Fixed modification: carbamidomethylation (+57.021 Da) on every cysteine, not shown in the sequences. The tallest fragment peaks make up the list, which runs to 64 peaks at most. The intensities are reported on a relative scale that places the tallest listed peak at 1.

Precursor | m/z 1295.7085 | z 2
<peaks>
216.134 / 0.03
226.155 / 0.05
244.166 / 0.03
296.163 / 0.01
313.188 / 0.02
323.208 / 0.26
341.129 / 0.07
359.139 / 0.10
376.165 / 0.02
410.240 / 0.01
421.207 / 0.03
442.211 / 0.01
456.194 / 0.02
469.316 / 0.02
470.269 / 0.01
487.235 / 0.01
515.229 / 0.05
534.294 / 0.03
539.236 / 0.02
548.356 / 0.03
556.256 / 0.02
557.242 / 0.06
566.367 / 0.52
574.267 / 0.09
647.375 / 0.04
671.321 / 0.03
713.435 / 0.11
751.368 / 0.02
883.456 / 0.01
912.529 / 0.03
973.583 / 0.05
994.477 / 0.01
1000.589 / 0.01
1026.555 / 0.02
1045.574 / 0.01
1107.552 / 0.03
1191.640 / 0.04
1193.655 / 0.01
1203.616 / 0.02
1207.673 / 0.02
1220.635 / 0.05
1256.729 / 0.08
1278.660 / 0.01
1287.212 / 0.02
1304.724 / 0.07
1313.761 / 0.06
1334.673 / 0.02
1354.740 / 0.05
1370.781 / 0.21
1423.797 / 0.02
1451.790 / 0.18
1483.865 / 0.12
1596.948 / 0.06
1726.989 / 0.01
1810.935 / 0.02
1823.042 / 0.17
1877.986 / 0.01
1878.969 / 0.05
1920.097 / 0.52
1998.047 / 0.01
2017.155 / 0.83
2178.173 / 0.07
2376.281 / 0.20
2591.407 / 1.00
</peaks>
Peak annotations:
244.17: y2 +PK
469.32: y4 +PK
566.37: y5 +P
713.44: y6 +F
973.58: y8 +FI
1256.73: y11 +PSV
1313.76: y12 +G
1370.78: y13 +G
1483.87: y14 +L
1596.95: y15 +L
1823.04: y17 +PE
1920.10: y18 +P
2017.16: y19 +P
216.13: b2 +SK
313.19: b3 +P
574.27: b5 +TC
671.32: b6 +P
994.48: b9 +PPE
1107.55: b10 +L
1220.64: b11 +L
1334.67: b13 +GG
1877.99: b18
226.16: y2-H2O
296.16: b3-NH3
556.26: b5-H2O
557.24: b5-NH3
1203.62: b11-NH3
751.37: b15-NH3(2+)
323.21: int PPK
341.13: int PTC-H2O
359.14: int PTC
421.21: int PPPE
456.19: int PTCP
487.24: int KPTC
534.29: int PPPEL
647.38: int PPPELL
Suggested sequence: SKPTCPPPELLGGPSVFIFPPKPK
How sure: very strong, 99%
Mass error: -0.2 ppm
Explained intensity: 66%
Cleavage: one end was not made by the enzyme

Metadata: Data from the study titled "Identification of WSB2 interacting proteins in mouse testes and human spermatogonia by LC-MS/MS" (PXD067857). The study covers Homo sapiens and Mus musculus. Sample conditions: material: spermatogonia cell line lysate; treatment: anti-WSB2 pull-down. Cleaved with trypsin. MS/MS acquired on Orbitrap Fusion Lumos. Note that fragments of known charge are reported as if singly charged.